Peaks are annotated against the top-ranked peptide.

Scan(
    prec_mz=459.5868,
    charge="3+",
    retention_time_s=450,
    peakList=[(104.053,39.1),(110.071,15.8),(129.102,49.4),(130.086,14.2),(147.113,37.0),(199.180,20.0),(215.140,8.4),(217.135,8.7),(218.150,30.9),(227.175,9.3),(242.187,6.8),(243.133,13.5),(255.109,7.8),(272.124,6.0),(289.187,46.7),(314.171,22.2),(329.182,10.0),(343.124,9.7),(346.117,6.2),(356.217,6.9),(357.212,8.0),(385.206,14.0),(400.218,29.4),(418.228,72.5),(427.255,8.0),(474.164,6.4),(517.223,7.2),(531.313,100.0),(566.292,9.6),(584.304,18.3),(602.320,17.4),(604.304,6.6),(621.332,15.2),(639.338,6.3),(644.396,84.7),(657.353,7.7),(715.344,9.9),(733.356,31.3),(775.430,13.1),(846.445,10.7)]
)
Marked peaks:
  147.11 y1
  218.15 y2
  289.19 y3
  418.23 y4
  531.31 y5
  644.40 y6
  775.43 y7
  242.19 b2
  357.21 b3
  602.32 b6
  733.36 b7
  846.45 b8
  129.10 y1-18
  130.09 y1-17
  400.22 y4-18
  584.30 b6-18
  715.34 b7-18
  199.18 int LI-28
  215.14 int IE-28
  227.18 int LI
  243.13 int IE
  272.12 int EAA
  314.17 int IEA
  356.22 int LIE
  385.21 int IEAA
  427.26 int LIEA
  104.05 imm. M
Possible identities:
* LKDGSTMLIEAAK, 0.99
Modifications: none
Chemical formula: C59H105N15O20S
Calculated monoisotopic mass: 1375.7381 Da
Precursor error: +0.3 ppm
Intensity explained: 86%
Bonds covered: 9 of 12
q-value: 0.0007
Observed mass: 1375.739 Da
Residues the ladder does not order: L1-K2, G4-T6

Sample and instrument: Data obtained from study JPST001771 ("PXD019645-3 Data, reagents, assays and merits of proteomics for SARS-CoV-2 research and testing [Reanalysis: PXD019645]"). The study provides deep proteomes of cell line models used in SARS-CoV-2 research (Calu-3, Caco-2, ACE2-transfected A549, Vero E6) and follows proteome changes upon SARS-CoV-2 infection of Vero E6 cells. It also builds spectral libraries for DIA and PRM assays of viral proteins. Sample conditions: material: cells. Cleavage enzyme: trypsin. Instrument | Orbitrap Fusion Lumos.